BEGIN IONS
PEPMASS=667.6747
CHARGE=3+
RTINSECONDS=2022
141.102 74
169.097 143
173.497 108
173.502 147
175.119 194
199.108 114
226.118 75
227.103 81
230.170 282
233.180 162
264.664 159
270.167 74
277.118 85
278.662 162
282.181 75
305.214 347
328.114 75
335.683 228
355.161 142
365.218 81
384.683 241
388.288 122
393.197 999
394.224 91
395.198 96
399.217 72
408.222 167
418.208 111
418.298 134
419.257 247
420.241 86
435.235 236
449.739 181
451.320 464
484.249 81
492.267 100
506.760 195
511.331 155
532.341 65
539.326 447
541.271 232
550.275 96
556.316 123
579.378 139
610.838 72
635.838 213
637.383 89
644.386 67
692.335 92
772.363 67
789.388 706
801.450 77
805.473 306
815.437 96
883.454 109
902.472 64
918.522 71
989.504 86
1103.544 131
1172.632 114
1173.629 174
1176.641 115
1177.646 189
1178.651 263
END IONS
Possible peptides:
1) [TMTpro]-NHNDLNSLPQEPYR [99%]
Share of listed intensity explained: 49%; Bonds covered: 11 of 13; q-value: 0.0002; Residues whose order the peaks leave open: Q10-E11, P12-Y13
Annotated peaks:
  393.197 b4^2
  789.388 y6
  305.214 cleaved tag
  419.257 b1
  384.683 b4-17^2
  435.235 y3
  541.271 b7-18^2
  335.683 b3^2
  506.760 b6^2
  175.119 y1
  449.739 b5^2
  278.662 b2^2
  355.161 internal PQE
  1103.544 y9
  556.316 b2
  199.108 internal EP-28
  418.208 y3-17
  395.198 y6^2
  550.275 b7^2
  692.335 y5
  989.504 y8
  227.103 internal EP
  226.118 internal PQ
  772.363 y6-17
  902.472 y7

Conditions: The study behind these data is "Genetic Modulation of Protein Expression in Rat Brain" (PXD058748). The sample derives from Rattus norvegicus. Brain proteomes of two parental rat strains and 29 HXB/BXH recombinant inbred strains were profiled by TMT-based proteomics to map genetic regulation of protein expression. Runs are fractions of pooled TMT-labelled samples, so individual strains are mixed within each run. The sample: material: whole brain. Digestion was done with trypsin. Instrument: Orbitrap Fusion; fragmentation: HCD.